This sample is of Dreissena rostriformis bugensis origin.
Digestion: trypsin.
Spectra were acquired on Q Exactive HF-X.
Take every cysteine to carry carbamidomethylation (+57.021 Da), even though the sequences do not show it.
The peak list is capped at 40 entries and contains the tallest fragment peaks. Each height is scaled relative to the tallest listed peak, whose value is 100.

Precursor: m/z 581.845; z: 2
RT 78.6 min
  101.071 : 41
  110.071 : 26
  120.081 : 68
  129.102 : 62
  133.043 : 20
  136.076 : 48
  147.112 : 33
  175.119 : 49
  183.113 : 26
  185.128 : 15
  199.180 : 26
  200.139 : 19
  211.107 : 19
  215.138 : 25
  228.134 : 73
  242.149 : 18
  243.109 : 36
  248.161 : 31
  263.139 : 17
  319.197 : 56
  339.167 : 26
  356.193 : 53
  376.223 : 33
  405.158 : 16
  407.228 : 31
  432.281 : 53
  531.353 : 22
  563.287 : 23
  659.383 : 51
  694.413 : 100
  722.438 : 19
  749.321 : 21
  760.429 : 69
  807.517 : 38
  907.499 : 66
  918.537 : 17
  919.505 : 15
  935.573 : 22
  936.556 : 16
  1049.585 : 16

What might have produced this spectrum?
1. INQIYVIATK (confident)

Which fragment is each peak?
imm(Q) 101.07
y1-H2O 129.10
imm(Y) 136.08
y1 147.11
int IA 185.13
a2 200.14
b2-NH3 211.11
b2 228.13
int QI 242.15
int NQ 243.11
y2 248.16
int YV 263.14
y3 319.20
b3-NH3 339.17
b3 356.19
int IYV 376.22
y4 432.28
y5 531.35
y6 694.41
y8-NH3 918.54

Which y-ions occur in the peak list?
y1, y2, y3, y4, y5 and y6.

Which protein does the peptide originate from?
Large ribosomal subunit protein eL6 (DPMN_010615, A0A9D4RZ92, Dreissena polymorpha), residues 112 to 121.

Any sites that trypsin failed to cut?
There are none.